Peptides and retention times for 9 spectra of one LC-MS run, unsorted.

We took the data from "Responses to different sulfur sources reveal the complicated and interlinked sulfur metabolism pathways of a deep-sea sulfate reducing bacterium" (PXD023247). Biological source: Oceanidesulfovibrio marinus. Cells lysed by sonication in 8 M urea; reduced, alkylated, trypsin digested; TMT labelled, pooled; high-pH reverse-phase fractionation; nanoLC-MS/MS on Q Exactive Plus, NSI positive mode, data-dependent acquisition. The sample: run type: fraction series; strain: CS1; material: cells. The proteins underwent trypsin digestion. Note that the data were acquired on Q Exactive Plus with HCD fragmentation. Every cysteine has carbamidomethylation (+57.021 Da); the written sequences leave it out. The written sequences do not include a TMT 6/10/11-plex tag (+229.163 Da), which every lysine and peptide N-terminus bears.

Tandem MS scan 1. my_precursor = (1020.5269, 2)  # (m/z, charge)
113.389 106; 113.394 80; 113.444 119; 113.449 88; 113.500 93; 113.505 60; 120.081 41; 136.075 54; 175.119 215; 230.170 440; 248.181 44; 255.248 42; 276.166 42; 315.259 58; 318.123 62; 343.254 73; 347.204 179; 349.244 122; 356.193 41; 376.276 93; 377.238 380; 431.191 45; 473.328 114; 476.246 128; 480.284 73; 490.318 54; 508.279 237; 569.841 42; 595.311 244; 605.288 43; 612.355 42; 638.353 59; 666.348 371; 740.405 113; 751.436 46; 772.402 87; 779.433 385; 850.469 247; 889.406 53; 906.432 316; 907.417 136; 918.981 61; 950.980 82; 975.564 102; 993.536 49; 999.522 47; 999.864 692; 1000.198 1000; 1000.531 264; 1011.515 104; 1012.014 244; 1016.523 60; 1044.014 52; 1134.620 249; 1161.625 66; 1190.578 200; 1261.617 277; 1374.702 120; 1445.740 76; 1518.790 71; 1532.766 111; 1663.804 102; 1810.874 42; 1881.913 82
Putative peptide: FMSAIAGNLPGFEEATR
Confidence: confident, 99%
Fragment ions:
  120.08 imm F
  175.12 y_1+
  230.17 tag ion
  276.17 y_2+
  347.20 y_3+
  349.24 a_1+
  356.19 internal IAGN
  377.24 b_1+
  431.19 internal PGFE
  476.25 y_4+
  480.28 a_2+
  508.28 b_2+
  595.31 b_3+
  605.29 y_5+
  638.35 a_4+
  666.35 b_4+
  751.44 a_5+
  779.43 b_5+
  850.47 b_6+
  889.41 y_8-NH3+
  906.43 y_8+
  1011.52 parent-H2O++
  1012.01 parent-NH3++
  1134.62 b_9+
  1190.58 y_11+
  1261.62 y_12+
  1374.70 y_13+
  1445.74 y_14+
  1532.77 y_15+
  1663.80 y_16+
tR = 53.9 min

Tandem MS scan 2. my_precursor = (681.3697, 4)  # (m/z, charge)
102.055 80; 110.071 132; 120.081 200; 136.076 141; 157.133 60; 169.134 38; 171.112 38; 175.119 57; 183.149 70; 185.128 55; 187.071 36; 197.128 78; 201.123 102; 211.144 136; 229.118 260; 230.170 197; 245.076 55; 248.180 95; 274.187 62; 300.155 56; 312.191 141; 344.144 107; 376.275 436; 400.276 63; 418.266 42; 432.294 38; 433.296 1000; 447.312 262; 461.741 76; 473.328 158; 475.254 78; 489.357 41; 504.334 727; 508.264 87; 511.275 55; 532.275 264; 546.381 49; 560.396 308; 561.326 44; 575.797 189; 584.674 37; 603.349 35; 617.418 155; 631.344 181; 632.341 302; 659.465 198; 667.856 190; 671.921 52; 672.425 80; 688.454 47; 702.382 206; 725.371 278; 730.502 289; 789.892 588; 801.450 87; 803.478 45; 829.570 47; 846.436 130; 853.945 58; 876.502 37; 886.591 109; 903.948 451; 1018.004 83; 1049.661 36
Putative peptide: GIPCQHVEIADELDLDALAGK
Confidence: confident, 99%
Fragment ions:
  102.06 imm E
  110.07 imm H
  157.13 internal IA-CO
  183.15 internal IP-CO
  185.13 internal IA
  187.07 internal AD
  201.12 internal VE-CO
  211.14 internal IP
  229.12 internal VE
  230.17 tag ion
  245.08 internal DE
  300.16 internal IAD
  344.14 internal DLD
  376.28 y_1+
  400.28 b_2+
  433.30 y_2+
  461.74 b_6++
  504.33 y_3+
  511.28 b_7++
  575.80 b_8++
  617.42 y_4+
  632.34 b_9++
  667.86 b_10++
  688.45 y_5+
  725.37 b_11++
  789.89 b_12++
  803.48 y_6+
  846.44 b_13++
  903.95 b_14++
  1018.00 b_16++
tR = 49.8 min

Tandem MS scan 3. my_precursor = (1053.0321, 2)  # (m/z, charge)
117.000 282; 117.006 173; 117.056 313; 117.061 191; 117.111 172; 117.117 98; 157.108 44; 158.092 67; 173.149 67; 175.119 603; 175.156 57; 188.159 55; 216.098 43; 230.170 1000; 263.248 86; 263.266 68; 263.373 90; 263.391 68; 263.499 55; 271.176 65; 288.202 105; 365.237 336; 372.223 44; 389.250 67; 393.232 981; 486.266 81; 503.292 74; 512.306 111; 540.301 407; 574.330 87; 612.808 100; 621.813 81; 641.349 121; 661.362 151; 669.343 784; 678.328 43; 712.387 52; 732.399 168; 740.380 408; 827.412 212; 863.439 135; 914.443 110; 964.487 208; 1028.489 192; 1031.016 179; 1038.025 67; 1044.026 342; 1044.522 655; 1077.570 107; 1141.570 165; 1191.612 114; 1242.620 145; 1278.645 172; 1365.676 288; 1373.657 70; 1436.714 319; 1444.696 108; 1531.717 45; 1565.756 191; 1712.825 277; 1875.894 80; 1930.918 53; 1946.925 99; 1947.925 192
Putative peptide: YFEASSNLTMASANTLR
Confidence: confident, 99%
Fragment ions:
  157.11 y_1-H2O+
  158.09 y_1-NH3+
  175.12 y_1+
  216.10 internal NT
  230.17 tag ion
  271.18 y_2-NH3+
  288.20 y_2+
  365.24 a_1+
  372.22 y_3-NH3+
  389.25 y_3+
  393.23 b_1+
  486.27 y_4-NH3+
  503.29 y_4+
  512.31 a_2+
  540.30 b_2+
  574.33 y_5+
  641.35 a_3+
  661.36 y_6+
  669.34 b_3+
  712.39 a_4+
  732.40 y_7+
  740.38 b_4+
  827.41 b_5+
  863.44 y_8+
  914.44 b_6+
  964.49 y_9+
  1028.49 b_7+
  1044.03 parent-H2O++
  1044.52 parent-NH3++
  1077.57 y_10+
  1141.57 b_8+
  1191.61 y_11+
  1242.62 b_9+
  1278.65 y_12+
  1365.68 y_13+
  1373.66 b_10+
  1436.71 y_14+
  1444.70 b_11+
  1531.72 b_12+
  1565.76 y_15+
  1712.83 y_16+
tR = 40.5 min

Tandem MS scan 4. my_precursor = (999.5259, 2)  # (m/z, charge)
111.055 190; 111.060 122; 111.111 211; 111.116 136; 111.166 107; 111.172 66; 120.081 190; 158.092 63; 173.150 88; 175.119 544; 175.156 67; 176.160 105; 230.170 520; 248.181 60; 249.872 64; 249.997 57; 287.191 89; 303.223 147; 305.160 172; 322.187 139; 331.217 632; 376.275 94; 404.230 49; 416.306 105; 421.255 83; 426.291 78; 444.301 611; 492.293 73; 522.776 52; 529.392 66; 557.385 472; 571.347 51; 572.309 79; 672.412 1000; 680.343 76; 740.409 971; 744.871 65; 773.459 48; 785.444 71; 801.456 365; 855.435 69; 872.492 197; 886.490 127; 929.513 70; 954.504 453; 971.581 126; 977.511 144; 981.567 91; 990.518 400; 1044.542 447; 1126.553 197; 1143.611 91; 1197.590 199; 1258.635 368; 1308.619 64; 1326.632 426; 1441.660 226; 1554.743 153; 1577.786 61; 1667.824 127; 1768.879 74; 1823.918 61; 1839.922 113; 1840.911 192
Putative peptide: TLLDEAGDVDTFAVFR
Confidence: confident, 99%
Fragment ions:
  120.08 imm F
  158.09 y_1-NH3+
  175.12 y_1+
  230.17 tag ion
  303.22 a_1+
  305.16 y_2-NH3+
  322.19 y_2+
  331.22 b_1+
  404.23 y_3-NH3+
  416.31 a_2+
  421.26 y_3+
  426.29 b_2-H2O+
  444.30 b_2+
  492.29 y_4+
  529.39 a_3+
  557.39 b_3+
  672.41 b_4+
  740.41 y_6+
  773.46 a_5+
  801.46 b_5+
  855.44 y_7+
  872.49 b_6+
  929.51 b_7+
  954.50 y_8+
  990.52 parent-H2O++
  1044.54 b_8+
  1126.55 y_10+
  1143.61 b_9+
  1197.59 y_11+
  1258.64 b_10+
  1308.62 y_12-H2O+
  1326.63 y_12+
  1441.66 y_13+
  1554.74 y_14+
  1577.79 b_13+
  1667.82 y_15+
  1823.92 b_15+
tR = 54.7 min

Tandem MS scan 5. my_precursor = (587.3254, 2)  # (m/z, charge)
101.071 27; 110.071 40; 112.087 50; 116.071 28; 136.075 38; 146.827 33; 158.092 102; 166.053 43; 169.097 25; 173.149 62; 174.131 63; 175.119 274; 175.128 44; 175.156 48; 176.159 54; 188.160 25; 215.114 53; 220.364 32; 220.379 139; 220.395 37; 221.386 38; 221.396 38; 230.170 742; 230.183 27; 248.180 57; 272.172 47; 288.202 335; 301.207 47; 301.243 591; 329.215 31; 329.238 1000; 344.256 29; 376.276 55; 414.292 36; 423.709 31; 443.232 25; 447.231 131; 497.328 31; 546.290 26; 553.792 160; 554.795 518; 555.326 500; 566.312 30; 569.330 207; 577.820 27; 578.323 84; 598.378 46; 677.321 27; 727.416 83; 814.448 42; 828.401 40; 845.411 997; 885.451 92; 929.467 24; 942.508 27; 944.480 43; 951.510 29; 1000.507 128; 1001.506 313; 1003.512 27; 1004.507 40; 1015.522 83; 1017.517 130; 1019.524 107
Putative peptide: VPATESQGR
Confidence: confident, 99%
Fragment ions:
  101.07 imm Q
  112.09 imm R-NH3
  158.09 y_1-NH3+
  169.10 internal PA
  175.12 y_1+
  215.11 y_2-NH3+
  230.17 tag ion
  301.24 a_1+
  329.24 b_1+
  447.23 y_4+
  497.33 b_3+
  578.32 parent-H2O++
  598.38 b_4+
  677.32 y_6+
  727.42 b_5+
  814.45 b_6+
  845.41 y_8+
  942.51 b_7+
tR = 11.3 min

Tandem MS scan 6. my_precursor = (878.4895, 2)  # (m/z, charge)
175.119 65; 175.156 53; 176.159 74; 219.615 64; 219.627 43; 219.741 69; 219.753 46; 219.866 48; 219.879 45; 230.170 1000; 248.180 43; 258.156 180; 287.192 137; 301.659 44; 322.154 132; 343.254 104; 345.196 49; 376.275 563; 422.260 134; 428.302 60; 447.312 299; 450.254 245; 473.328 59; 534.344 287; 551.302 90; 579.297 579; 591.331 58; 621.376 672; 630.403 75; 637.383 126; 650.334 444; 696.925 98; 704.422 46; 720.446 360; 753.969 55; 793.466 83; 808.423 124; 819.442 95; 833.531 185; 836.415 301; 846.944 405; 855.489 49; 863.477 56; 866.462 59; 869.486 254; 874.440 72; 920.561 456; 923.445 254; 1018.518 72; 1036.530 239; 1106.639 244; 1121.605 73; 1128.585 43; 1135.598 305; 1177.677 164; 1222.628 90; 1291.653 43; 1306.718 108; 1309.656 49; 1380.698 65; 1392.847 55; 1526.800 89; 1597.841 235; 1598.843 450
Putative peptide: GYEAWSLVSSAK
Confidence: confident, 99%
Fragment ions:
  230.17 tag ion
  287.19 b_1+
  376.28 y_1+
  422.26 a_2+
  447.31 y_2+
  450.25 b_2+
  534.34 y_3+
  551.30 a_3+
  579.30 b_3+
  621.38 y_4+
  650.33 b_4+
  720.45 y_5+
  808.42 a_5+
  833.53 y_6+
  836.42 b_5+
  869.49 parent-H2O++
  920.56 y_7+
  923.45 b_6+
  1018.52 b_7-H2O+
  1036.53 b_7+
  1106.64 y_8+
  1135.60 b_8+
  1177.68 y_9+
  1222.63 b_9+
  1291.65 b_10-H2O+
  1306.72 y_10+
  1309.66 b_10+
  1380.70 b_11+
tR = 44.4 min

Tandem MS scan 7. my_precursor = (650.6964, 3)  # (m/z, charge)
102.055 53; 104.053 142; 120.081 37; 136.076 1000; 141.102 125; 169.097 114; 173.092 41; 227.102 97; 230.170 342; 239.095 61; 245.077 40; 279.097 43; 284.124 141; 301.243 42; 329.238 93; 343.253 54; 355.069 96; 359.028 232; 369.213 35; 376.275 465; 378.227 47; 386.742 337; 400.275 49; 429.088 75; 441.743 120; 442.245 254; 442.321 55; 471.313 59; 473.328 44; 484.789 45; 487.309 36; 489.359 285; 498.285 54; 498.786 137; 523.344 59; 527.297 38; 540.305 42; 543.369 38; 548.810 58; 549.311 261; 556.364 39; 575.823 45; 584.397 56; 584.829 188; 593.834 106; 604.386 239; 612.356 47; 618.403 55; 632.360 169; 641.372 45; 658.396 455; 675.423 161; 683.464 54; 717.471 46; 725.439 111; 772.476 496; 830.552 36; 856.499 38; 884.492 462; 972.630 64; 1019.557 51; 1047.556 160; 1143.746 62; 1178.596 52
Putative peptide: LVTDPEYMPADIK
Confidence: confident, 99%
Fragment ions:
  102.06 imm E
  104.05 imm M
  136.08 imm Y
  141.10 internal PA-CO
  169.10 internal PA
  227.10 internal PE
  230.17 tag ion
  284.12 internal PAD
  343.25 b_1+
  376.28 y_1+
  378.23 y_5-NH3++
  386.74 y_5++
  442.32 b_2+
  489.36 y_2+
  543.37 b_3+
  604.39 y_3+
  658.40 b_4+
  675.42 y_4+
  772.48 y_5+
  856.50 a_6+
  884.49 b_6+
  1019.56 a_7+
  1047.56 b_7+
  1178.60 b_8+
tR = 45.6 min

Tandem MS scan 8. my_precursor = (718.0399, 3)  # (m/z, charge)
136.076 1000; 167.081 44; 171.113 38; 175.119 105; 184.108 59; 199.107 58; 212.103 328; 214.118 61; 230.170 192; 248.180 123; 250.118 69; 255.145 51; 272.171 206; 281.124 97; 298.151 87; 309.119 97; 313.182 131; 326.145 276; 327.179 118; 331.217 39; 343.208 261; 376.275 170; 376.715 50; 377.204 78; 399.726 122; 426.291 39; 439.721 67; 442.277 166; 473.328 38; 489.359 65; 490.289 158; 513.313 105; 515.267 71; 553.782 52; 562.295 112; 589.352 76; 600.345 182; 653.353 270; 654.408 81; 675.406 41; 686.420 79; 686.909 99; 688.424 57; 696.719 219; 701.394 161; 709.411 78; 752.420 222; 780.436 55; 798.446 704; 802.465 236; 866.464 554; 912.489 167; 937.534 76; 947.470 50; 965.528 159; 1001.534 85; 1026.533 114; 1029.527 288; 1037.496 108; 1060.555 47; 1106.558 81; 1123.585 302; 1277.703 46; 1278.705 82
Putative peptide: M[Oxidation]IYVNYPNNPTSAVAPR
Confidence: confident, 99%
Fragment ions:
  136.08 imm Y
  171.11 internal AV
  175.12 y_1+
  184.11 internal PN-CO
  199.11 internal PT
  212.10 internal PN
  214.12 internal VN
  230.17 tag ion
  255.15 y_2-NH3+
  272.17 y_2+
  326.15 internal PNN
  343.21 y_3+
  377.20 b_1+
  399.73 y_8++
  426.29 b_2-CH4SO+
  442.28 y_4+
  490.29 b_2+
  513.31 y_5+
  553.78 y_11-NH3++
  562.30 y_11++
  589.35 b_3-CH4SO+
  600.35 y_6+
  653.35 b_3+
  688.42 b_4-CH4SO+
  701.39 y_7+
  752.42 b_4+
  780.44 y_8-H2O+
  798.45 y_8+
  802.47 b_5-CH4SO+
  866.46 b_5+
  912.49 y_9+
  965.53 b_6-CH4SO+
  1001.53 a_6+
  1026.53 y_10+
  1029.53 b_6+
  1106.56 y_11-NH3+
  1123.59 y_11+
tR = 35.1 min

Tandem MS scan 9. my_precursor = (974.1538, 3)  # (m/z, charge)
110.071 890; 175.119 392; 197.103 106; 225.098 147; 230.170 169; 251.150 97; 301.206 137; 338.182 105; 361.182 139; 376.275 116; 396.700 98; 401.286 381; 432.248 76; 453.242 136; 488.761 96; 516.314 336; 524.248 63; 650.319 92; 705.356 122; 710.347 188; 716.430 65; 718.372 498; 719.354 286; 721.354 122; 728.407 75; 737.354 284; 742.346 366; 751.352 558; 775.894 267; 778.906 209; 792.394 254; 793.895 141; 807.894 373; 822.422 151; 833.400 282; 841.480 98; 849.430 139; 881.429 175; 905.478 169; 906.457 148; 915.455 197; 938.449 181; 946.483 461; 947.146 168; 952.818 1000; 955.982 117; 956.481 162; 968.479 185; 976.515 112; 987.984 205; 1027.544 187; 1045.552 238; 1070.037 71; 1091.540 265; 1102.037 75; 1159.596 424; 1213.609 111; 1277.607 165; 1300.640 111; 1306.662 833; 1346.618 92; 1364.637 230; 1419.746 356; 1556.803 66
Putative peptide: AMM[Oxidation]AAALADGESHLFNVLDSDDLIR
Confidence: probable, 95%
Fragment ions:
  110.07 imm H
  175.12 y_1+
  197.10 internal SH-CO
  225.10 internal SH
  230.17 tag ion
  251.15 internal HL
  301.21 b_1+
  338.18 internal SHL
  401.29 y_3+
  432.25 b_2+
  516.31 y_4+
  650.32 b_4+
  718.37 y_6+
  721.35 b_5+
  742.35 b_13-H2O++
  751.35 b_13++
  778.91 y_13++
  792.39 b_6+
  807.89 b_14++
  822.42 y_14++
  833.40 y_7+
  841.48 b_7-CH4SO+
  881.43 b_15++
  905.48 b_7+
  906.46 y_16-H2O++
  915.46 y_16++
  938.45 b_16++
  946.48 y_8+
  952.82 parent-CH4SO+++
  968.48 parent-NH3+++
  976.52 b_8+
  987.98 b_17++
  1027.54 y_9-H2O+
  1045.55 y_9+
  1091.54 b_9+
  1102.04 b_19++
  1159.60 y_10+
  1213.61 b_11-CH4SO+
  1277.61 b_11+
  1300.64 b_12-CH4SO+
  1306.66 y_11+
  1346.62 b_12-H2O+
  1364.64 b_12+
  1419.75 y_12+
  1556.80 y_13+
tR = 55.2 min